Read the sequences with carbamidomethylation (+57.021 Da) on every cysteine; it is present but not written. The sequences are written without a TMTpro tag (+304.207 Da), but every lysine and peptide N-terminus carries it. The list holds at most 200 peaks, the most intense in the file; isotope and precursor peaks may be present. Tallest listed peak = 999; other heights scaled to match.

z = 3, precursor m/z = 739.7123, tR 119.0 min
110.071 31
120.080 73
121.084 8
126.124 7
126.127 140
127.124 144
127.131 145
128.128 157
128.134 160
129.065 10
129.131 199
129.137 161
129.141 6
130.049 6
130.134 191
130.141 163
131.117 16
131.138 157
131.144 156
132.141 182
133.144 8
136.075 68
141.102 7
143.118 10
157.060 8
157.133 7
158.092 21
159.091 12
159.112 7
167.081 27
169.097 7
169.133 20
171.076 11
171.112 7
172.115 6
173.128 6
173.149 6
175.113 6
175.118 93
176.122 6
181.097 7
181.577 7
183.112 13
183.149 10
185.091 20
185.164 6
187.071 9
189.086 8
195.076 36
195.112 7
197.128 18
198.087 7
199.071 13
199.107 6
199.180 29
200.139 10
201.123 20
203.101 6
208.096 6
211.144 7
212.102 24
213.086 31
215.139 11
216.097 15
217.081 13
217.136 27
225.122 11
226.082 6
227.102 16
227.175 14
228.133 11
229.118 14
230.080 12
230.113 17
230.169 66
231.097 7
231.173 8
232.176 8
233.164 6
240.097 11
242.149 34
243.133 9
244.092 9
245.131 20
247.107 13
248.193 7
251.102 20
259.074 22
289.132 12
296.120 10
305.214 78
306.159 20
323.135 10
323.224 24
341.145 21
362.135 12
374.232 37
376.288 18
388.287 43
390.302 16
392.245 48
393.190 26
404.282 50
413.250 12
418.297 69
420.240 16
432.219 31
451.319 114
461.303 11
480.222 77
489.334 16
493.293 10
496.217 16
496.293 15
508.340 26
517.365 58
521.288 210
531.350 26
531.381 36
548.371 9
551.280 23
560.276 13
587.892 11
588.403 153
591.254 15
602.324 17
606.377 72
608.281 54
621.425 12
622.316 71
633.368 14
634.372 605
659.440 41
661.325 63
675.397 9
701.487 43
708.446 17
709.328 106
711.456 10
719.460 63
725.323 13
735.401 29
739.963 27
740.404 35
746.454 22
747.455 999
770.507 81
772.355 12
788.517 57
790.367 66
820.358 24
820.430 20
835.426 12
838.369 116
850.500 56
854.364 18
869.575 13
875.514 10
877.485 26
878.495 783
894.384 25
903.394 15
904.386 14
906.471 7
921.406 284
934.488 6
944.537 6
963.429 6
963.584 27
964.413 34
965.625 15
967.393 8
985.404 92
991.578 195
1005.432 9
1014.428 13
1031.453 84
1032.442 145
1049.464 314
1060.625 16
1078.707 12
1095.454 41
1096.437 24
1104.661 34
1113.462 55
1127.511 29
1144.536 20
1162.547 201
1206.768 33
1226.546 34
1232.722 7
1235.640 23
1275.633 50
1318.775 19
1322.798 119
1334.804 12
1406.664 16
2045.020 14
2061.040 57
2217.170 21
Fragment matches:
b4: 747.46
b5: 878.50
b3: 634.37
y9-CH4SO: 1049.46
y8-CH4SO: 921.41
b2: 521.29
y10-CH4SO: 1162.55
reporter ion: 129.13
b6: 991.58
reporter ion: 130.13
reporter ion: 132.14
reporter ion: 130.14
reporter ion: 129.14
reporter ion: 128.13
reporter ion: 131.14
reporter ion: 128.13
reporter ion: 131.14
reporter ion: 127.13
reporter ion: 127.12
reporter ion: 126.13
y7: 838.37
y6: 709.33
y1: 175.12
y8: 985.40
intact tag: 305.21
y4: 480.22
a3: 606.38
a4: 719.46
a5: 850.50
y9: 1113.46
y5: 608.28
y11-CH4SO: 1275.63
b1: 392.25
y9-H2O: 1095.45
internal IQ: 242.15
y10: 1226.55
b7: 1104.66
internal ET-H2O: 213.09
internal LL-CO: 199.18
a6: 963.58
internal LM-CO: 217.14
y3: 393.19
y7-H2O: 820.36
internal TQ-H2O: 212.10
y9-NH3: 1096.44
y1-NH3: 158.09
internal LM: 245.13
y2: 306.16
internal TQ: 230.11
y12-CH4SO: 1406.66
internal QS: 216.10
y5-NH3: 591.25
internal LL: 227.18
y2-NH3: 289.13
internal EL-H2O: 225.12
internal EL-CO: 215.14
a2: 493.29
internal EL: 243.13
y8-H2O: 967.39
reporter ion: 133.14
reporter ion: 126.12
b8: 1232.72
internal QS-H2O: 198.09
internal ET: 231.10
reporter ion: 129.14
y1 isotope: 176.12
internal ET-CO: 203.10
Top hit: SELLMIIQM[Oxidation]ETQSSMR [0.99]
Bond coverage: 15 of 15; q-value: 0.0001; Source protein: Importin-5 (Ipo5, Q8BKC5); Location: 91-106; Order taken from the database: none

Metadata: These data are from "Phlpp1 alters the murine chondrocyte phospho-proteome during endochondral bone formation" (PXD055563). The sample was taken from Mus musculus. Conditions of this sample: material: chondrocytes; extract: total protein (unenriched); fraction: 11. The digesting enzyme was trypsin. Instrument: Orbitrap Fusion Lumos.